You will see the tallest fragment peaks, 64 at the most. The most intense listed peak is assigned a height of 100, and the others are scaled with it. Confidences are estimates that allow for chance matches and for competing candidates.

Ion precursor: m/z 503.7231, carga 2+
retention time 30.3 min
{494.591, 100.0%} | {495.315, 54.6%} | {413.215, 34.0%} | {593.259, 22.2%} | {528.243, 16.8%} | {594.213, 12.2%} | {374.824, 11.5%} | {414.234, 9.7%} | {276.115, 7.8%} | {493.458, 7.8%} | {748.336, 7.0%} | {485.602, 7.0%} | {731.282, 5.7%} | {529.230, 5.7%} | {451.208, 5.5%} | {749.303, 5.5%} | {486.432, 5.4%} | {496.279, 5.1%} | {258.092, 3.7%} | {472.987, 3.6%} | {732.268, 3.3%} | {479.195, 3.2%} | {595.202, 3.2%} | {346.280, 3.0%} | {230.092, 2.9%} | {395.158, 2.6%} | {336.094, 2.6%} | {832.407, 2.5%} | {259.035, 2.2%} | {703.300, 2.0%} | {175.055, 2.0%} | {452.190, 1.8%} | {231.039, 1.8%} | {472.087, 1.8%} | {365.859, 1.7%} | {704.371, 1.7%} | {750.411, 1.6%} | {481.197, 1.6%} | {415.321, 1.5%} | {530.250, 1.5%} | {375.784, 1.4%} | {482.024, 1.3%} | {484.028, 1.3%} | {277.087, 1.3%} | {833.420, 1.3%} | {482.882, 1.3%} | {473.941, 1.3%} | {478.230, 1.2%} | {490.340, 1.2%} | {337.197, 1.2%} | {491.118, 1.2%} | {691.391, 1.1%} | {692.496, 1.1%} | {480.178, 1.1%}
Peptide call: [Gln->pyro-Glu]-QFGYDHTR
Estimated confidence: almost certain, 99%
Molecular formula: C45H59N13O14; Theoretical neutral mass: 1005.4304 Da; Precursor error: +1.2 ppm; Cleavages seen: 4 of 7; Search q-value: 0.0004; Residues whose order the peaks leave open: Q1-F2, G3-Y4, T7-R8
Matched peaks: {"y3": 413.215, "b4": 479.195, "y4": 528.243, "b5": 594.213, "b6": 731.282, "y6": 748.336}

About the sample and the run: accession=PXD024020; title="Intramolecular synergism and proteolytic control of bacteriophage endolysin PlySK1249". The study covers Streptococcus agalactiae FSL S3-026 and Streptococcus dysgalactiae subsp. equisimilis SK1249. The digestion used trypsin.